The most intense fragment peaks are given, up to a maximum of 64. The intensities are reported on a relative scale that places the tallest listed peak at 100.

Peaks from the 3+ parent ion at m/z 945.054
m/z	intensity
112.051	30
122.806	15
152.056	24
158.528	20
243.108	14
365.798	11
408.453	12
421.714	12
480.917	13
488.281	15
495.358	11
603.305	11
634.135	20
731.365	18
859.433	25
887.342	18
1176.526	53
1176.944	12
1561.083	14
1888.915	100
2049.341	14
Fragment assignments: 488.281 y4+, 603.305 y5+, 731.365 y6+, 1176.526 y10+, 243.108 b2+
Possible sequences:
  NQYDSGDQYNDDEIDAMQQDELAR: 0.90
Modifications: none; Molecular formula: C114H169N33O50S; Explained intensity: 24%; Bond coverage: 5 of 23; Protein match: DNA translocase FtsK (ftsK, Q8X5H9); Residues: 630-653; Organism: Escherichia coli; Residues the ladder does not order: N1-Q2, Y3-I14, D15-Q18, E21-R24

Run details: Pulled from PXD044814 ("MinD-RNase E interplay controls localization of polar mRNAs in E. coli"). The sample derives from Escherichia coli. The peptides come from proteins digested with trypsin. The data come from Q Exactive Plus. Charge deconvolution was applied to those fragments whose charge was readable.